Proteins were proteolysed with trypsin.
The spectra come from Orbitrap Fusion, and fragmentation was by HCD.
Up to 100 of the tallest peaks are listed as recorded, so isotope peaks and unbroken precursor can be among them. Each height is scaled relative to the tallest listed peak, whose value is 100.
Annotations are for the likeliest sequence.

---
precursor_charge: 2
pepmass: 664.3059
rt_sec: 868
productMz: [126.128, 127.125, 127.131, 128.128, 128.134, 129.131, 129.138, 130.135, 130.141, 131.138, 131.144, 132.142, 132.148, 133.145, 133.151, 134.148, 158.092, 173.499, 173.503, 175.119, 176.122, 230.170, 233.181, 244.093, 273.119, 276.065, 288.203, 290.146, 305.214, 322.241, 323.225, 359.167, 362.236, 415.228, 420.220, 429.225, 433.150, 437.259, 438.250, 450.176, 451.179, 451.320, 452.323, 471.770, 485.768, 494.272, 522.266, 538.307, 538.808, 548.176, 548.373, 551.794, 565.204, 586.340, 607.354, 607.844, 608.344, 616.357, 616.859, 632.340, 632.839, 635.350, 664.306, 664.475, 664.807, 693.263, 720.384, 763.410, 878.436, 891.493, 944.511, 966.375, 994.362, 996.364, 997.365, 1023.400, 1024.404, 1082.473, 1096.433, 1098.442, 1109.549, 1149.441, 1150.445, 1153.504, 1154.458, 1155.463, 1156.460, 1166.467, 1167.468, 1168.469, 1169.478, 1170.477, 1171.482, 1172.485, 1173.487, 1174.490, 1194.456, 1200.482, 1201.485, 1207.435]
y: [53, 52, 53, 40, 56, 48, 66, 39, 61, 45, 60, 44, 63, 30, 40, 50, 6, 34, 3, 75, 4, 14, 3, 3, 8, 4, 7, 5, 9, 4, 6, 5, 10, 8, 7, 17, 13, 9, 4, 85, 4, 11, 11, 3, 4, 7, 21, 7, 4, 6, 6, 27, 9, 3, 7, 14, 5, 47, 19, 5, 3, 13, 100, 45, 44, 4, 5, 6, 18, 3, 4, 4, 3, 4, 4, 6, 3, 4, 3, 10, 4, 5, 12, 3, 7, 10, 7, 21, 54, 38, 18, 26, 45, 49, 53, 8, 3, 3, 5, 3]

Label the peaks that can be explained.
y1 +R	175.12
y2 +D	290.15
y3 +C[Carbamidomethyl]	450.18
y4 +D	565.20
y5 +Q	693.26
y7 +C[Carbamidomethyl]I	966.38
b1 +[TMTpro]-G	362.24
b2 +C[Carbamidomethyl]	522.27
b3 +I	635.35
b4 +Q	763.41
b5 +D	878.44
b7 +C[Carbamidomethyl]D	1153.50
y1-NH3	158.09
y2-NH3	273.12
y3-NH3	433.15
y4-NH3	548.18
a2	494.27
a3	607.35
precursor^2	664.31
intact tag	305.21
reporter	126.13
reporter	127.13
reporter	127.13
reporter	128.13
reporter	128.13
reporter	129.13
reporter	129.14
reporter	130.14
reporter	130.14
reporter	131.14
reporter	131.14
reporter	132.14
reporter	132.15
reporter	133.15
reporter	133.15
reporter	134.15
y1+i	176.12
y3+i	451.18
precursor^2+i	664.81

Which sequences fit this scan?
[TMTpro]-GC[Carbamidomethyl]IQDC[Carbamidomethyl]DR (prob. 0.99)

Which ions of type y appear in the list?
y1, y2, y3, y4, y5 and y7.

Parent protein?
Sperm-associated antigen 1 (Spag1, Q5U2X2), residues 489 to 496.